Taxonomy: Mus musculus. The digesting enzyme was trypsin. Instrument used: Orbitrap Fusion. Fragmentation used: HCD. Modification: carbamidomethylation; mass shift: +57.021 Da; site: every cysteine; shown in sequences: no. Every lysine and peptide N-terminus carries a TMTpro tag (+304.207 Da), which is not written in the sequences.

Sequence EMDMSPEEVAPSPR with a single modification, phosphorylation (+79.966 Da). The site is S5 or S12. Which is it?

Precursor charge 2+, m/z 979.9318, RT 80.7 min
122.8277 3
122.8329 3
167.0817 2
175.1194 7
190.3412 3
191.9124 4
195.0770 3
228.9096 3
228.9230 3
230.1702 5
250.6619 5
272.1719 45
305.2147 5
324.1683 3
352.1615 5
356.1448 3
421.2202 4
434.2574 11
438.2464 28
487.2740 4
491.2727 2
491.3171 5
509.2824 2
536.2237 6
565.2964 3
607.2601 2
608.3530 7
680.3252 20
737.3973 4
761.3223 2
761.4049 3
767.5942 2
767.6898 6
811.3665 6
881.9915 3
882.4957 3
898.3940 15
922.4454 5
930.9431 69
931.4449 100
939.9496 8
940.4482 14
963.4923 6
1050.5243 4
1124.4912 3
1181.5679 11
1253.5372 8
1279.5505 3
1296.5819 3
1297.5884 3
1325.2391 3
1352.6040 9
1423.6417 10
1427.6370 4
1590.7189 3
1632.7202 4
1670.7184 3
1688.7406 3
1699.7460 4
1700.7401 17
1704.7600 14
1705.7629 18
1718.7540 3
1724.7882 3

Fits S12, not S5: b5 at 898.3940, b9 at 1352.6040 and b10 at 1423.6417. S12 carries the modification: EMDMSPEEVAPS[+79.9663]PR.

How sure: firm
Assigned peaks:
* 175.12 = y1
* 272.17 = y2
* 305.21 = whole tag
* 356.14 = int PEE
* 434.26 = b1
* 438.25 = y4-H3PO4
* 509.28 = y5-H3PO4
* 536.22 = y4
* 565.30 = b2
* 607.26 = y5
* 608.35 = y6-H3PO4
* 680.33 = b3
* 737.40 = y7-H3PO4
* 811.37 = b4
* 898.39 = b5
* 930.94 = precursor-H3PO4 2+
* 931.44 = precursor-H3PO4 2+ M+1
* 963.49 = y9-H3PO4
* 1050.52 = y10-H3PO4
* 1124.49 = b7
* 1181.57 = y11-H3PO4
* 1253.54 = b8
* 1279.55 = y11
* 1296.58 = y12-H3PO4
* 1297.59 = y12-H3PO4 M+1
* 1352.60 = b9
* 1423.64 = b10
* 1427.64 = y13-H3PO4